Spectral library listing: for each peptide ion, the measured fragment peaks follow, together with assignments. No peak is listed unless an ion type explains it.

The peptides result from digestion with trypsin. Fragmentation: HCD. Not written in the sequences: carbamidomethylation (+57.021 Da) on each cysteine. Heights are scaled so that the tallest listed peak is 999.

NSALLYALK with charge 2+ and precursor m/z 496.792
147.112 ... 999 y(1)
174.087 ... 211 a(2)
202.083 ... 251 b(2)
273.119 ... 303 b(3)
331.233 ... 246 y(3)
368.190 ... 190 b(4)-H2O
494.299 ... 353 y(4)
607.385 ... 818 y(5)
720.464 ... 496 y(6)
791.494 ... 286 y(7)
Probability: 99%

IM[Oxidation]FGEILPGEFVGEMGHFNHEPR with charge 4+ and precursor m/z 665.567
175.119 ... 179 y(1)
272.172 ... 999 y(2)
284.123 ... 775 int(PGE)
300.156 ... 178 int(GEI)
334.140 ... 467 int(FGE)
401.214 ... 232 y(3)
431.191 ... 316 int(PGEF)
447.226 ... 302 int(FGEI)
497.238 ... 152 y(8)^2
530.261 ... 240 b(5)-CH4SO
538.278 ... 267 y(4)
594.255 ... 397 b(5)
613.938 ... 274 y(16)^3
643.347 ... 345 b(6)-CH4SO
652.312 ... 303 y(5)
655.789 ... 618 y(11)^2
679.351 ... 293 a(6)
705.325 ... 271 y(12)^2
707.342 ... 493 b(6)
799.379 ... 461 y(6)
820.429 ... 212 b(7)
843.387 ... 154 y(14)^2
871.886 ... 269 y(15)^2
920.414 ... 558 y(16)^2
993.465 ... 247 y(8)
1124.502 ... 204 y(9)
1310.571 ... 258 y(11)
Probability: 99%

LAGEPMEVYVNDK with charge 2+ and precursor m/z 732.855
147.112 ... 60 y(1)
157.134 ... 453 a(2)
159.077 ... 30 int(GE-CO)
185.128 ... 659 b(2)
187.072 ... 284 int(GE)
201.105 ... 126 int(PM-CO)
227.102 ... 30 int(EP)
229.100 ... 127 int(PM)
235.144 ... 38 int(VY-CO)
242.150 ... 516 b(3)
258.108 ... 218 int(AGE)
261.091 ... 39 int(ME)
262.140 ... 60 y(2)
263.139 ... 52 int(VY)
343.197 ... 223 a(4)
358.142 ... 313 int(EPM)
359.153 ... 62 y(3)-NH3
371.192 ... 170 b(4)
376.185 ... 237 y(3)
392.183 ... 51 int(EVY)
457.213 ... 286 int(PMEV)
475.252 ... 232 y(4)
492.212 ... 28 int(YVND)
547.763 ... 396 y(9)^2
620.273 ... 198 int(PMEVY)
638.313 ... 441 y(5)
719.347 ... 167 int(PMEVYV)
737.381 ... 243 y(6)
848.409 ... 39 y(7)-H2O
866.427 ... 305 y(7)
997.464 ... 233 y(8)
1077.499 ... 130 y(9)-NH3
1094.519 ... 999 y(9)
1280.579 ... 137 y(11)
Probability: 99%

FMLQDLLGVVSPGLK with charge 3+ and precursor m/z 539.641
147.112 ... 33 y(1)
155.081 ... 95 int(PG)
157.097 ... 66 int(GV)
187.108 ... 28 int(VS)
201.124 ... 34 int(DL-CO)
229.118 ... 71 int(DL)
242.114 ... 62 int(SPG)
242.149 ... 61 y(5)-H2O^2
244.093 ... 80 int(QD)
251.121 ... 158 a(2)
256.167 ... 17 int(GVV)
260.197 ... 67 y(2)
268.165 ... 109 int(PGL)
279.115 ... 202 b(2)
286.176 ... 31 int(VVS)
317.218 ... 62 y(3)
355.198 ... 34 int(SPGL)
357.176 ... 299 int(LQD)
373.189 ... 26 int(MLQ)
392.201 ... 135 b(3)
396.261 ... 31 y(4)-H2O
414.271 ... 999 y(4)
483.291 ... 26 y(5)-H2O
501.303 ... 582 y(5)
520.257 ... 20 b(4)
600.371 ... 632 y(6)
617.273 ... 29 b(5)-H2O
635.283 ... 225 b(5)
699.439 ... 114 y(7)
748.370 ... 131 b(6)
756.460 ... 818 y(8)
869.550 ... 120 y(9)
918.480 ... 30 b(8)
Probability: 99%

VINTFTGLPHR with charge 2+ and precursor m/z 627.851
158.092 ... 91 y(1)-NH3
175.118 ... 688 y(1)
185.165 ... 889 a(2)
213.160 ... 425 b(2)
216.097 ... 249 int(NT)
409.230 ... 553 y(3)
579.337 ... 504 y(5)
680.383 ... 999 y(6)
827.453 ... 783 y(7)
928.496 ... 208 y(8)
1042.545 ... 830 y(9)
1043.542 ... 887 y(9)+i
Probability: 99%